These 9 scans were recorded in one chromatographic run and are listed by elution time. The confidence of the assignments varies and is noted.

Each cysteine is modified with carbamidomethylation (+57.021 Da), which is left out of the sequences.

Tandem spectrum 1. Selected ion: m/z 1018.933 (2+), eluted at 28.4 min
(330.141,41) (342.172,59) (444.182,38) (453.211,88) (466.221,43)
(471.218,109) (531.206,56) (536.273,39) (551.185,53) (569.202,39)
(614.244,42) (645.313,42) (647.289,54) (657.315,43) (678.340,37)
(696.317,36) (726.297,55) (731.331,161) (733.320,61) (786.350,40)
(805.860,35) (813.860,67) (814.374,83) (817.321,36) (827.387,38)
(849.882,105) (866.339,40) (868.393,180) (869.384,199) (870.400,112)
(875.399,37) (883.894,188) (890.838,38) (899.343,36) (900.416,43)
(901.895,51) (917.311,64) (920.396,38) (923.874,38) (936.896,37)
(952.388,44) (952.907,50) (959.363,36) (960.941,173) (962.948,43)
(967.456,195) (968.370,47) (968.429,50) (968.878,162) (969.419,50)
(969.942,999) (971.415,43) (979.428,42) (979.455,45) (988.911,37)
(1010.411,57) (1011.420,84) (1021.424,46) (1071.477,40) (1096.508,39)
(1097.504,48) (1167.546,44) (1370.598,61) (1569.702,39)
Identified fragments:
ion	m/z
prec-H3PO4++	969.942
y9	967.456
y18-H3PO4++	883.894
y8	868.393
y7	731.331
b6-H3PO4	471.218
int EVHS	453.211
y16++	813.860
prec-NH3++	1010.411
y5	531.206
b6-H2O	551.185
y10 isotope	1097.504
y11	1167.546
b8-H3PO4	657.315
y3	330.141
b12-H3PO4	1071.477
y15	1569.702
y10	1096.508
b6	569.202
y18-H2O++	923.874
y4	444.182
First choice: TAS[+79.9663]AGTVSDAEVHSISNSSH
Probability correct: 85%
Other candidates: T[+79.9663]ASAGTVSDAEVHSISNSSH (10%); TASAGT[+79.9663]VSDAEVHSISNSSH (5%)
Too few site-determining ions to place the modification firmly.
Mods: phosphorylation on S3
Calculated monoisotopic mass: 2035.8484 Da
Share of listed intensity explained: 50%
Bond coverage: 11 of 19
Protein match: Ras-associated and pleckstrin homology domains-containing protein 1 (RAPH1, Q70E73)
Taxon: Homo sapiens

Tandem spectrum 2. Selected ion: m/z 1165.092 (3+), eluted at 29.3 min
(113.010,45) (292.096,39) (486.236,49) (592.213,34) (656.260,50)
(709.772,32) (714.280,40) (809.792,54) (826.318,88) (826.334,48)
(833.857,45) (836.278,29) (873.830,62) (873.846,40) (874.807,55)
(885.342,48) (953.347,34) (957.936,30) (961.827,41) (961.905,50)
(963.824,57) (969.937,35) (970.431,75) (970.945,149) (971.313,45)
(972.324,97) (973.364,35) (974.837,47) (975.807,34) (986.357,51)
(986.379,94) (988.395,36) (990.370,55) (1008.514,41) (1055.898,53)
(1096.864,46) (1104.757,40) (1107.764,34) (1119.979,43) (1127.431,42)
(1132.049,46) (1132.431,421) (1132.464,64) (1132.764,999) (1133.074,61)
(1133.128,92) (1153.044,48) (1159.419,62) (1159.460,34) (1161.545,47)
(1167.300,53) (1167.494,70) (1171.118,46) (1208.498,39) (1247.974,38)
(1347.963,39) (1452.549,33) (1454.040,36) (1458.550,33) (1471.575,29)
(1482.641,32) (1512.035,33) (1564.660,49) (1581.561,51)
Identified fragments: nothing assigned
First choice: no confident match

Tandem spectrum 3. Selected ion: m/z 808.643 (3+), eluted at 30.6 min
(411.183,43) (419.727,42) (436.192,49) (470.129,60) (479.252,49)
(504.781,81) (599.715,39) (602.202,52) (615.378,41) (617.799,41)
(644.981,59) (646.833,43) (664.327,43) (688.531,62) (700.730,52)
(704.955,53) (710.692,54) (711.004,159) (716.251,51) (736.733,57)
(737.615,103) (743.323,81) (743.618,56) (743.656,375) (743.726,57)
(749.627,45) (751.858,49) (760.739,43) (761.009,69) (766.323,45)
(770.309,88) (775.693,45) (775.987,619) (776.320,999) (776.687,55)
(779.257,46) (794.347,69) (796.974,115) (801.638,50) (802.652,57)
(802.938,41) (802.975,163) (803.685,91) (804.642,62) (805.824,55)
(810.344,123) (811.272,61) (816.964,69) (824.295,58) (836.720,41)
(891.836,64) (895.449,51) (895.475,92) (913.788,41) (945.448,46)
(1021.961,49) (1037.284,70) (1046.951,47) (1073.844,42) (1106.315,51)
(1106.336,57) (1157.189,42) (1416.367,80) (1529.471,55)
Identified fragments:
ion	m/z
prec-H3PO4+++ isotope	776.320
prec-H3PO4+++	775.987
prec-NH3+++	802.975
y8	895.475
y9++	504.781
b11	1416.367
b8	1037.284
b4	470.129
prec-H2O+++	802.652
b12	1529.471
b12-H3PO4++	716.251
b9-H3PO4	1106.315
y7++	419.727
First choice: TNSS[+79.9663]DS[+79.9663]ERS[+79.9663]PDLGHSTQIPR
Probability correct: 10%
Other candidates: TNS[+79.9663]SDS[+79.9663]ERS[+79.9663]PDLGHSTQIPR (5%); T[+79.9663]NSSDS[+79.9663]ERS[+79.9663]PDLGHSTQIPR (5%); TNS[+79.9663]S[+79.9663]DSERS[+79.9663]PDLGHSTQIPR (5%)
Too few site-determining ions to place the modification firmly.

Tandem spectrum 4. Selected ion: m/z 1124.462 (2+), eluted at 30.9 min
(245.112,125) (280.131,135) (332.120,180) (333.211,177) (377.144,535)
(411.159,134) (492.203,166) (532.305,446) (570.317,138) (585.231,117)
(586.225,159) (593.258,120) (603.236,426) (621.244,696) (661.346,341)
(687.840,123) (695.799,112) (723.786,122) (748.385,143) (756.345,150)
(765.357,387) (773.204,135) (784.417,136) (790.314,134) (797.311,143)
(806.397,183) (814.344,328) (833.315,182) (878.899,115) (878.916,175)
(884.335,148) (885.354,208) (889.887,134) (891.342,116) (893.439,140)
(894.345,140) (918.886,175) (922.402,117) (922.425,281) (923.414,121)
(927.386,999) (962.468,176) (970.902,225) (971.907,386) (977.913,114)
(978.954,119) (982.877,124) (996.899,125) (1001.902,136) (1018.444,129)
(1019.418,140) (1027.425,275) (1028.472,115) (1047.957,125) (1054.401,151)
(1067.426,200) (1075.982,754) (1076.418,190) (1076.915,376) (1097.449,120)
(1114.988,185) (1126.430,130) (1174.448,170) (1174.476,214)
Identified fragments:
ion	m/z
y17++	927.386
b6	621.244
b4-H2O	377.144
y5	532.305
b6-H2O	603.236
y15-H3PO4++	765.357
y6	661.346
y15++	814.344
y18++	970.902
y11	1174.476
b8	833.315
y3	333.211
y17-NH3++	918.886
b5	492.203
y7	748.385
a3	280.131
First choice: GYSSPEPDIQDS[+79.9663]SGSEAQSVK
Probability correct: 45%
Other candidates: GYSSPEPDIQDSS[+79.9663]GSEAQSVK (40%); GYSSPEPDIQDSSGS[+79.9663]EAQSVK (10%)
Too few site-determining ions to place the modification firmly.
Protein match: Oxysterol-binding protein-related protein 8 (OSBPL8, Q9BZF1)
Taxon: Homo sapiens

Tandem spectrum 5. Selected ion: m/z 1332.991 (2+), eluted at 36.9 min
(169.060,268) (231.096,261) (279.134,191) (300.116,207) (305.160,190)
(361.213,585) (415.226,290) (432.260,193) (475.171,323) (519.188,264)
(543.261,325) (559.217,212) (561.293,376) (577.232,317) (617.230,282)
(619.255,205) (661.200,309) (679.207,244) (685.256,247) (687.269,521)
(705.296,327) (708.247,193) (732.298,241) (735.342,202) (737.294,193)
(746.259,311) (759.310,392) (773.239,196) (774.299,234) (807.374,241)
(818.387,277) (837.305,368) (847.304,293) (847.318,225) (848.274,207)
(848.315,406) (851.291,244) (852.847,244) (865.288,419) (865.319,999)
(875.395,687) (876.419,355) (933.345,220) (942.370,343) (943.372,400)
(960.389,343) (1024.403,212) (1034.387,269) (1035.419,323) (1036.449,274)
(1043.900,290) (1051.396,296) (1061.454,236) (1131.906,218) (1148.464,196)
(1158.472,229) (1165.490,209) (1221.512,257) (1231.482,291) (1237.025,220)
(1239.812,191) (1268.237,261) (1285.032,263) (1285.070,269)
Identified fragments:
ion	m/z
b7	865.319
y8	875.395
y3	361.213
b6-H2O	687.269
y5	561.293
b6	705.296
y9	1035.419
b5	577.232
b8	1051.396
b7-H2O	847.304
y4-NH3	415.226
y7	818.387
b8-NH3	1034.387
int TCEQ	519.188
y11	1221.512
b5-H2O	559.217
b9	1148.464
y4	432.260
First choice: SVTCEQCWPES[+79.9663]GECGPCEASVR
Probability correct: 99%
Mods: phosphorylation on S11
Calculated monoisotopic mass: 2663.9750 Da
Share of listed intensity explained: 35%
Bond coverage: 12 of 21
Protein match: Ephrin type-A receptor 2 (EPHA2, P29317)
Taxon: Homo sapiens

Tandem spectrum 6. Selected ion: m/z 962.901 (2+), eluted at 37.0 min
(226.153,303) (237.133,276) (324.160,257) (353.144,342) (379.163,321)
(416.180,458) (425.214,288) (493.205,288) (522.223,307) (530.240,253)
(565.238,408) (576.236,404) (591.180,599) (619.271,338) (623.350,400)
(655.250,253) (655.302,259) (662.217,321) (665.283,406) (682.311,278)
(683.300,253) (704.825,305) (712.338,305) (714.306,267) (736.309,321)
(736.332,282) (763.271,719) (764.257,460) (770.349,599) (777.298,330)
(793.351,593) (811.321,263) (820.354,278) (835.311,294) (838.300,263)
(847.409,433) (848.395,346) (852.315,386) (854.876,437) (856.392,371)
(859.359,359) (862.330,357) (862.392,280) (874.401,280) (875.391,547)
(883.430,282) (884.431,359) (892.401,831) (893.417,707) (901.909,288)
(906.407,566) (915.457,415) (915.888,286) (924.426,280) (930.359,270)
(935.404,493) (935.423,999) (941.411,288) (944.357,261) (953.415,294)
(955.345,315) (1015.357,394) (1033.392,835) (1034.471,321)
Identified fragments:
ion	m/z
y10	1033.392
b7	793.351
b8-NH3	875.391
b3	379.163
int YNTN	493.205
b8-H2O	874.401
First choice: TYNTNAQVPDS[+79.9663]AGTATAY
Probability correct: 25%
Other candidates: TYNTNAQVPDSAGTAT[+79.9663]AY (20%); TYNTNAQVPDSAGT[+79.9663]ATAY (10%)
Too few site-determining ions to place the modification firmly.

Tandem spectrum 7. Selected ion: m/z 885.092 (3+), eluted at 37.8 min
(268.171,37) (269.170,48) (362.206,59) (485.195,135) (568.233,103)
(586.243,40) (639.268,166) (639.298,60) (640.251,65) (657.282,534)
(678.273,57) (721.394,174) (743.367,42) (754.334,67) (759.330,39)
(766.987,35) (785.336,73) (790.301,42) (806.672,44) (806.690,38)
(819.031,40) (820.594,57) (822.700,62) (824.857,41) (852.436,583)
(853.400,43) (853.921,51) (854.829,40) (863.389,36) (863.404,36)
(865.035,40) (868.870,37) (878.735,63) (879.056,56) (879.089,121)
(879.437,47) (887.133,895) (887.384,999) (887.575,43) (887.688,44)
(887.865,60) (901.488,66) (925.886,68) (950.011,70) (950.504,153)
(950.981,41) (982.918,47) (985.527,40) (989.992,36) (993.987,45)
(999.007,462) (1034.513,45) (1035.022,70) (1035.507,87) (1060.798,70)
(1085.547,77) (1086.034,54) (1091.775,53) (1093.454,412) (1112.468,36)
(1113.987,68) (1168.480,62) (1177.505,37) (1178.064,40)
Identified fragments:
ion	m/z
prec-H3PO4+++	852.436
b7	657.282
y18++	999.007
y13++	721.394
b7-H2O	639.268
y18-H3PO4++ isotope	950.504
b5	485.195
prec-H2O+++	879.089
b6-H2O	568.233
y18-H3PO4++	950.011
y19++ isotope	1035.022
b8	754.334
y8	901.488
b7-NH3	640.251
y3	362.206
y19++	1034.513
y22++	1178.064
y19-H3PO4++	985.527
b6	586.243
y18-H2O++	989.992
First choice: PNSGETAPPPPS[+79.9663]PVSEKPLDTISQK
Probability correct: 85%
Mods: phosphorylation on S12
Calculated monoisotopic mass: 2652.2684 Da
Share of listed intensity explained: 41%
Bond coverage: 8 of 24
Protein match: Brefeldin A-inhibited guanine nucleotide-exchange protein 1 (ARFGEF1, Q9Y6D6)
Taxon: Homo sapiens

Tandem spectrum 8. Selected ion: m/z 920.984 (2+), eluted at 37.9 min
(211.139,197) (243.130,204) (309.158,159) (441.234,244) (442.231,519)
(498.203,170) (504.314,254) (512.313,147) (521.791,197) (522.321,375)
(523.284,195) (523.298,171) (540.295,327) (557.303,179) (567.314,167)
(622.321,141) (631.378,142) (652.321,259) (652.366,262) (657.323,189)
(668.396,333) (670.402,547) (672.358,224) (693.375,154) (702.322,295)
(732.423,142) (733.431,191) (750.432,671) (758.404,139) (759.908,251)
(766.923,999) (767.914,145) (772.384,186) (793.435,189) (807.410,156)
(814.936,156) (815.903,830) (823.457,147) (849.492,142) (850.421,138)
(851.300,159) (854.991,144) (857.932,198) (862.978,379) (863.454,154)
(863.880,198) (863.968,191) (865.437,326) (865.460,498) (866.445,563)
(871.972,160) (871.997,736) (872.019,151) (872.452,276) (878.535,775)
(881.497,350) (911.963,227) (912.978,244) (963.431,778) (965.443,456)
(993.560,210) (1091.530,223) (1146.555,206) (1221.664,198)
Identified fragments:
ion	m/z
y14-H3PO4++	766.923
y14++	815.903
y8	963.431
b8	878.535
prec-H3PO4++	871.997
b7	750.432
y8-H3PO4	865.460
b5	522.321
int PTLEVK	668.396
y15++	872.452
b5-H2O	504.314
int PTLE	441.234
prec-H2O++	911.963
y9	1091.530
y9-H3PO4	993.560
y11-H3PO4	1221.664
y4	498.203
y14-NH3++	807.410
y15-H2O++	863.454
y15-H3PO4++	823.457
b7-H2O	732.423
First choice: PLPTLEVKPPDRPSS[+79.9663]K
Probability correct: 65%
Other candidates: PLPTLEVKPPDRPS[+79.9663]SK (10%)
Too few site-determining ions to place the modification firmly.

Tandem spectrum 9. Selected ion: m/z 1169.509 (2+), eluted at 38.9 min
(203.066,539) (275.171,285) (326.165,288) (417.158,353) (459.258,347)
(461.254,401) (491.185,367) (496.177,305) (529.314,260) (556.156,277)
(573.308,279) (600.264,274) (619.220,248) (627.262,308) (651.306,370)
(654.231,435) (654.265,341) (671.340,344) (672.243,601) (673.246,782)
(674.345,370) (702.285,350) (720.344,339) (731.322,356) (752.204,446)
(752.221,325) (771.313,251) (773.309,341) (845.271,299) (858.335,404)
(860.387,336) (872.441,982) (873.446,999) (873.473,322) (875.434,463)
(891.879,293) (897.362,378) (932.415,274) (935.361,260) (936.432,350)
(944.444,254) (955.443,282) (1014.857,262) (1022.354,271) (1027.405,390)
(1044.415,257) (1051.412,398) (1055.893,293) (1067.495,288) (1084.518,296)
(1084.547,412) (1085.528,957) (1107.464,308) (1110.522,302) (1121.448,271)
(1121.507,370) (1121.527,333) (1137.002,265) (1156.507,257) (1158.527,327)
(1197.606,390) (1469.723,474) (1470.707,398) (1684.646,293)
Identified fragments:
ion	m/z
y9 isotope	873.446
y9	872.441
b7-H3PO4	672.243
b2	203.066
y15	1469.723
b9-H3PO4	858.335
y12	1197.606
y7	674.345
y5	459.258
b7-H2O	752.221
y11	1084.518
y11-NH3	1067.495
y3	275.171
b12-H3PO4	1156.507
b8-H3PO4	771.313
First choice: SDT[+79.9663]EADAVSGQLPDPTTNPSAGK
Probability correct: 55%
Other candidates: S[+79.9663]DTEADAVSGQLPDPTTNPSAGK (45%)
Too few site-determining ions to place the modification firmly.
Protein match: Leucine-rich repeat-containing protein 47 (LRRC47, Q8N1G4)
Taxon: Homo sapiens

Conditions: This one is from Homo sapiens. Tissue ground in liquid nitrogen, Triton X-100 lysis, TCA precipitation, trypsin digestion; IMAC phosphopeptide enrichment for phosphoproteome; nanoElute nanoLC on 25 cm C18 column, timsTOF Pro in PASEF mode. The digestion used trypsin.